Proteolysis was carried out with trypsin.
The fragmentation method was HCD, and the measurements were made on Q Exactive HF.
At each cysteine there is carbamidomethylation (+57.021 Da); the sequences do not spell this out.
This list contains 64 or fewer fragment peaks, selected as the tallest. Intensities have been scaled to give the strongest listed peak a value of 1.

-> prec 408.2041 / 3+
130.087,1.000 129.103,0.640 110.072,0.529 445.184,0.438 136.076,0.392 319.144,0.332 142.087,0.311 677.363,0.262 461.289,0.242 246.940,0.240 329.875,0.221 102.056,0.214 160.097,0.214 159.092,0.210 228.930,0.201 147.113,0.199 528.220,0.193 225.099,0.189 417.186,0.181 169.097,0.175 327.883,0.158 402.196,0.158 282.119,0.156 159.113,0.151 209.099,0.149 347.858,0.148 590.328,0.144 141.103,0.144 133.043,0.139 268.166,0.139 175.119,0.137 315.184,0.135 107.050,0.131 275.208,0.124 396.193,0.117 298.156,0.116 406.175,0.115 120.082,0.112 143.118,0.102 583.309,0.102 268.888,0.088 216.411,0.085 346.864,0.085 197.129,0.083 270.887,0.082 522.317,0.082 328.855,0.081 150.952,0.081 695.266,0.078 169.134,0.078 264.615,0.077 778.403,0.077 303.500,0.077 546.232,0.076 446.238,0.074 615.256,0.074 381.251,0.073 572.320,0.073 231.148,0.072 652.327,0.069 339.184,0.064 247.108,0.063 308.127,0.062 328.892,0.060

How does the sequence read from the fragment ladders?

The precursor ion at m/z 408.2041 carries charge 3+, so its neutral mass is 1221.590 Da.

y ions read from the C-terminal end; the starting point is water plus a proton (19.018):
y1 147.113: +128.095 = K
y2 275.208: +128.095 = K
y3 461.289: +186.081 = W
y4 590.328: +129.039 = E
y5 677.363: +87.035 = S
y6 778.403: +101.040 = T
How far from the last y ion to MH+? 444.19 = a stretch that the mass alone does not identify

b ladder, read from the N-terminal end, beginning with a proton (1.007):
b2 225.099: +224.092 = a gap that fits H + S (order open)
b3 282.119: +57.020 = G
b4 445.184: +163.065 = Y
b5 546.232: +101.048 = T

That gives <224.092>GYTSEWKK; these steps do not settle the rest.

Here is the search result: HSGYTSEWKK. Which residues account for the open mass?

224.092: HS, 224.091 by calculation
Total: 1221.578 Da calculated, 1221.590 Da from the precursor.

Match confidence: 90%
Annotated peaks: 147.11 -> y1, 275.21 -> y2, 461.29 -> y3, 231.15 -> y3 2+, 590.33 -> y4, 677.36 -> y5, 339.18 -> y5 2+, 778.40 -> y6, 225.10 -> b2, 282.12 -> b3, 445.18 -> b4, 546.23 -> b5, 129.10 -> y1-H2O, 130.09 -> y1-NH3, 572.32 -> y4-H2O, 528.22 -> b5-H2O, 264.62 -> b5-H2O 2+, 615.26 -> b6-H2O, 308.13 -> b6-H2O 2+, 417.19 -> a4, 402.20 -> precursor-H2O 3+, 315.18 -> internal WK, 102.06 -> imm. E, 110.07 -> imm. H, 136.08 -> imm. Y, 159.09 -> imm. W